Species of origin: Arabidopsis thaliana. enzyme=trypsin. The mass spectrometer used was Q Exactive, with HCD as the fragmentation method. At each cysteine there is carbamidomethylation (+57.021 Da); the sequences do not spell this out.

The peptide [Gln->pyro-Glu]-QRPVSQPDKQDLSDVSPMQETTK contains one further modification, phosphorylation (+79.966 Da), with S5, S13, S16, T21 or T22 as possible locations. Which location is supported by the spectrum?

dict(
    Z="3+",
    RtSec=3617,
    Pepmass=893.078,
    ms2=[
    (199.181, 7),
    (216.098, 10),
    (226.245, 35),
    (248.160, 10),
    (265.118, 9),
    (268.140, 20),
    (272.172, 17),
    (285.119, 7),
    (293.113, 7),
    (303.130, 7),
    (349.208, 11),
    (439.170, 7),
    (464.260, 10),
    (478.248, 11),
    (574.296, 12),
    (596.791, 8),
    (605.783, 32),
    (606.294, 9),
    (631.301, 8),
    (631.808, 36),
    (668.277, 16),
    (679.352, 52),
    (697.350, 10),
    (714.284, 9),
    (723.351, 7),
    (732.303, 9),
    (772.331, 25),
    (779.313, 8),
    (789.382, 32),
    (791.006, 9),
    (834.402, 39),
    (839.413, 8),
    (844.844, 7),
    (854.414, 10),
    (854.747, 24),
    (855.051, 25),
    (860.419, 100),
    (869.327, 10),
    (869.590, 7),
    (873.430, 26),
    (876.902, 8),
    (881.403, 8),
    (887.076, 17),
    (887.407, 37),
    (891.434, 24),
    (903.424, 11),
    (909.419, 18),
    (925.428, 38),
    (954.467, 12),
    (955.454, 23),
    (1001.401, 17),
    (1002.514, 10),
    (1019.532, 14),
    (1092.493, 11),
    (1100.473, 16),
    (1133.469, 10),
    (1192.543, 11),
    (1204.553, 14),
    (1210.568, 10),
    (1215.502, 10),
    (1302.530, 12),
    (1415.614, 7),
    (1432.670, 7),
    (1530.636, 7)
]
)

The fragment evidence, b14(2+) at 789.382, y8 at 1001.401 and y10 at 1215.502, agrees with S16 but not with S13. It is S16, and not T21, that fits y3 at 349.208, y4 at 478.248 and y7 at 834.402. S16, not T22, is consistent with y3 at 349.208, y4 at 478.248 and y7 at 834.402. The peptide is [Gln->pyro-Glu]-QRPVSQPDKQDLSDVS[Phospho]PMQETTK; the site is S16.

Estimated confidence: 99%
Identified fragments: 216.098 internal SQ, 248.160 y2, 268.140 b2, 349.208 y3, 464.260 b4, 478.248 y4, 574.296 b10(2+), 631.808 b11(2+), 679.352 b6, 697.350 internal PDKQDL, 723.351 b13-NH3(2+), 789.382 b14(2+), 834.402 y7, 860.419 parent-H3PO4(3+), 873.430 b8-H2O, 887.076 parent-H2O(3+), 887.407 parent-NH3(3+), 891.434 b8, 903.424 y8-H3PO4, 1001.401 y8, 1019.532 b9, 1100.473 y9, 1204.553 y11-H3PO4, 1215.502 y10, 1302.530 y11, 1415.614 y12, 1432.670 y13-H3PO4, 1530.636 y13